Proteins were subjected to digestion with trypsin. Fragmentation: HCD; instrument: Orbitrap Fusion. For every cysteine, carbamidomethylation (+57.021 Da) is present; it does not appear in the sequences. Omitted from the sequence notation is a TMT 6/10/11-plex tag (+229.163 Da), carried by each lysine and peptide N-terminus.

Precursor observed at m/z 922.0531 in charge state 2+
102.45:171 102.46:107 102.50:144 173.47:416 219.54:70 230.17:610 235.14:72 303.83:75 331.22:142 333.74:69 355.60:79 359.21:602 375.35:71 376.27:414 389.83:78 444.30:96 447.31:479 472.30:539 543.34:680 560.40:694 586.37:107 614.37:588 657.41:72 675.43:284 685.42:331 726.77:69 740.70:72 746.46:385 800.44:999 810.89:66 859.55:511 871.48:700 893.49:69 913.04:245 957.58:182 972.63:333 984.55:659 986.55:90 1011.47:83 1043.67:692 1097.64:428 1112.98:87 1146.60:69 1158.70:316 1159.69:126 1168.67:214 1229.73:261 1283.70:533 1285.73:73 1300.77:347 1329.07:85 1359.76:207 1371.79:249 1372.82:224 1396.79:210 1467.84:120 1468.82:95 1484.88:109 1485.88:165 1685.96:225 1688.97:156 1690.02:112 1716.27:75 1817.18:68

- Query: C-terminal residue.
  K, lysine.

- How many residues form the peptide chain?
  It contains 14 residues.

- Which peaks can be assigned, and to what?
  y1 at 376.27 | y2 at 447.31 | y3 at 560.40 | y4 at 675.43 | y5 at 746.46 | y6 at 859.55 | y7 at 972.63 | y8 at 1043.67 | y9 at 1158.70 | y10 at 1229.73 | y11 at 1300.77 | y12 at 1371.79 | y13 at 1484.88 | b1 at 359.21 | b2 at 472.30 | b3 at 543.34 | b4 at 614.37 | b5 at 685.42 | b6 at 800.44 | b7 at 871.48 | b8 at 984.55 | b9 at 1097.64 | b10 at 1168.67 | b11 at 1283.70 | b12 at 1396.79 | b13 at 1467.84 | y4-H2O at 657.41 | a1 at 331.22 | a2 at 444.30 | a4 at 586.37 | parent-H2O 2+ at 913.04 | tag ion at 230.17 | y13 M+1 at 1485.88

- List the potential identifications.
  ELAAADALLADIAK
Probability correct: 99%
Other contenders: nothing close

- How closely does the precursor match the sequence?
  Error in ppm: +2.6 (calculated m/z 922.0507).

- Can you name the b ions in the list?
  b1, b2, b3, b4, b5, b6, b7, b8, b9, b10, b11, b12 and b13.